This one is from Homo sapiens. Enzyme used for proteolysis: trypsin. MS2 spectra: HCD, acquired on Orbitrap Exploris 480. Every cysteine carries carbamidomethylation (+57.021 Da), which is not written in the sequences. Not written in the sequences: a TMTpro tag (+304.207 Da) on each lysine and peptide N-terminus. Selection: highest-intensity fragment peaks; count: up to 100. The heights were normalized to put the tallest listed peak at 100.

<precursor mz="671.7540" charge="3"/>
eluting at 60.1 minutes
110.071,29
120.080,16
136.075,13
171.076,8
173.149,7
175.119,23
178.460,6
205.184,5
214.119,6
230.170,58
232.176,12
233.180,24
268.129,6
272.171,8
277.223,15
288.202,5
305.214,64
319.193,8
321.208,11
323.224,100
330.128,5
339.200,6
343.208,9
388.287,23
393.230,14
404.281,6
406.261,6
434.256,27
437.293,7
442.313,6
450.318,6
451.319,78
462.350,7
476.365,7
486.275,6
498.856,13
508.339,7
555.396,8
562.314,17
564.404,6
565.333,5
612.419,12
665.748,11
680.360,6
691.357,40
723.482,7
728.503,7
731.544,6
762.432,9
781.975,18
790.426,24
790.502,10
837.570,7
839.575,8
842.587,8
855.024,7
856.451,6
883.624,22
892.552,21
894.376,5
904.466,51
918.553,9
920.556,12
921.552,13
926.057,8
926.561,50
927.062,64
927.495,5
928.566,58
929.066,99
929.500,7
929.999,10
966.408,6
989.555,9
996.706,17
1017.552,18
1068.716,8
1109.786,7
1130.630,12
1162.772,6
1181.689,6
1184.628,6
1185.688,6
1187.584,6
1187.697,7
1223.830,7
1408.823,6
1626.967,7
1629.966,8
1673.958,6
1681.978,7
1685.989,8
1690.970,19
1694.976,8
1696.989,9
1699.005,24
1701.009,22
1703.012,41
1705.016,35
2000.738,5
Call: EQEVNILKK (almost certain)
Modified residues: only the fixed ones
Monoisotopic mass: 2012.2452 Da
Source protein: Myosin-9 (MYH9, P35579)
Protein's organism: Homo sapiens
Observed mass: 2012.240 Da
Residues whose order the peaks leave open: none
Peaks accounted for: 305.214 tag ion, 406.261 a1, 434.256 b1, 442.313 y2^2, 451.319 y1, 498.856 y3^2, 555.396 y4^2, 562.314 b2, 612.419 y5^2, 665.748 parent-H2O^3, 691.357 b3, 762.432 a4, 781.975 b8^2, 790.426 b4, 790.502 y8^2, 883.624 y2, 904.466 b5, 989.555 a6, 996.706 y3, 1017.552 b6, 1109.786 y4, 1130.630 b7, 1223.830 y5